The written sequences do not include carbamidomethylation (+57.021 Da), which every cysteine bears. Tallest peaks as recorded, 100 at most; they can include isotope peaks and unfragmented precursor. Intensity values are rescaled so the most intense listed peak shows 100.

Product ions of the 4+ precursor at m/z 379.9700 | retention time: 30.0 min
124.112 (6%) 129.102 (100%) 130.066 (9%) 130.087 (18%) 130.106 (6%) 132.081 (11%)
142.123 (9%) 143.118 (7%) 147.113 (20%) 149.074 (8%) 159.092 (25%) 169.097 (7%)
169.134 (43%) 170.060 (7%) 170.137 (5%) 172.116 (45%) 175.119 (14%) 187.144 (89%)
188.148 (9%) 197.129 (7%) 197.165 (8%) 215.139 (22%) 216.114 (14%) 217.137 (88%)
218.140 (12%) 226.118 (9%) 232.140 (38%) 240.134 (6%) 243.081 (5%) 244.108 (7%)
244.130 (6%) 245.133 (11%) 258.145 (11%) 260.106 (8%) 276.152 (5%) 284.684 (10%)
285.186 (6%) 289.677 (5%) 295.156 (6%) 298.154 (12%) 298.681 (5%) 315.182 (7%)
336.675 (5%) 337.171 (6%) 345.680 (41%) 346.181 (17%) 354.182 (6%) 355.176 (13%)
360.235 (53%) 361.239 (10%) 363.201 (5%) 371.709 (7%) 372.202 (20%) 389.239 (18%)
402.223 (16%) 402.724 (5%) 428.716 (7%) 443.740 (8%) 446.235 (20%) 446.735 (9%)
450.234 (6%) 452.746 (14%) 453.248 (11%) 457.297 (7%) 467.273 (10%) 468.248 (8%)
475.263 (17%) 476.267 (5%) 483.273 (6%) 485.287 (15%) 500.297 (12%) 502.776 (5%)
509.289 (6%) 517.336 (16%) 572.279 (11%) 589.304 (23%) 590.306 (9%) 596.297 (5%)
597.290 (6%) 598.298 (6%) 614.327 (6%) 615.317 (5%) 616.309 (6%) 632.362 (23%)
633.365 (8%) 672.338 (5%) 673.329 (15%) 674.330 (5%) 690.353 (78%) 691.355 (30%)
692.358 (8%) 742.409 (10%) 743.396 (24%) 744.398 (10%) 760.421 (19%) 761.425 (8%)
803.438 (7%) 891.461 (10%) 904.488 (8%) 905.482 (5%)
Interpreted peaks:
y1 +R	175.119
y2 +G	232.140
y3 +K	360.235
y4 +D	475.263
y4^3	159.092
y5 +N	589.304
y5^2	295.156
y6 +T	690.353
y6^2	345.680
y7 +I	803.438
y7^2	402.223
y8 +T	904.488
y8^2	452.746
y9^2 +I	509.289
b2 +KE	258.145
y5-17	572.279
y6-18	672.338
y6-17	673.329
y6-18^2	336.675
y6-17^2	337.171
y8-18^2	443.740
b2-18	240.134
y6^2 iso1	346.181
y3 iso1	361.239
y7^2 iso1	402.724
y8^2 iso1	453.248
y4 iso1	476.267
y5 iso1	590.306
y6-17 iso1	674.330
y6 iso1	691.355
y6 iso2	692.358
First choice: KENKITITNDKGR
Est. probability: 0.90
Mods: none | Molecular formula: C63H113N21O22 | Residues whose order the peaks leave open: K1-E2, N3-K4

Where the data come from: The sample originates from Homo sapiens. Ions fragmented via HCD.